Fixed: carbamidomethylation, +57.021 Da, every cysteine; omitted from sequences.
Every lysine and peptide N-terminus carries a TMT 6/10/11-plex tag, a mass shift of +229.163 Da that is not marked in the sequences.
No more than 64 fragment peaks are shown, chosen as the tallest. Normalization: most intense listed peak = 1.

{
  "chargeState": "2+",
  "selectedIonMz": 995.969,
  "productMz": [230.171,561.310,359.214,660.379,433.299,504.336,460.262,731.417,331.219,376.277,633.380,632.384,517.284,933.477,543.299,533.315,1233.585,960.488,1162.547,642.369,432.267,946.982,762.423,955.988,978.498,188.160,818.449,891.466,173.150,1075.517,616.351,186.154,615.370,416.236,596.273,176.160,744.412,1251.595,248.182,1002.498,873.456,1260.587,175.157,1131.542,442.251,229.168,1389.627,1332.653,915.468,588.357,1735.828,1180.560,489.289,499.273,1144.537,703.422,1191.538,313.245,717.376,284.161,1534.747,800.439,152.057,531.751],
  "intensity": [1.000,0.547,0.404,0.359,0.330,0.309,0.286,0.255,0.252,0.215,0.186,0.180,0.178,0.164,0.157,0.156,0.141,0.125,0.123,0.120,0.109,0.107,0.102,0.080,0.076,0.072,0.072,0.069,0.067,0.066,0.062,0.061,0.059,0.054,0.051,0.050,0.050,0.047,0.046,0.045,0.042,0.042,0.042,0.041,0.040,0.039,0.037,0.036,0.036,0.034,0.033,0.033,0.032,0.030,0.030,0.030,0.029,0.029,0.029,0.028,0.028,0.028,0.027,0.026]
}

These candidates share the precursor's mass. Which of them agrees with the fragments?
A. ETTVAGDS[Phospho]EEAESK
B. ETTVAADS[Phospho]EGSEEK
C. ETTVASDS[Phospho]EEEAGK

C (ETTVASDS[Phospho]EEEAGK). Number of matched b and y ions: 6 for A, 6 for B and 13 for C.

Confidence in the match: 99%
Labelled peaks: 230.171 intact tag, 331.219 a1, 359.214 b1, 376.277 y1, 432.267 a2, 433.299 y2, 442.251 b2-H2O, 460.262 b2, 504.336 y3, 533.315 a3, 543.299 b3-H2O, 561.310 b3, 615.370 y4-H2O, 616.351 y4-NH3, 632.384 a4, 633.380 y4, 642.369 b4-H2O, 660.379 b4, 703.422 a5, 731.417 b5, 744.412 y5-H2O, 762.423 y5, 800.439 b6-H2O, 818.449 b6, 873.456 y6-H2O, 891.466 y6, 915.468 b7-H2O, 933.477 b7, 946.982 p-H3PO4++, 960.488 y7-H3PO4, 1002.498 b8-H3PO4, 1075.517 y8-H3PO4, 1131.542 b9-H3PO4, 1162.547 y9-H3PO4, 1233.585 y10-H3PO4, 1260.587 b10-H3PO4, 1332.653 y11-H3PO4, 1389.627 b11-H3PO4, 1534.747 y13-H3PO4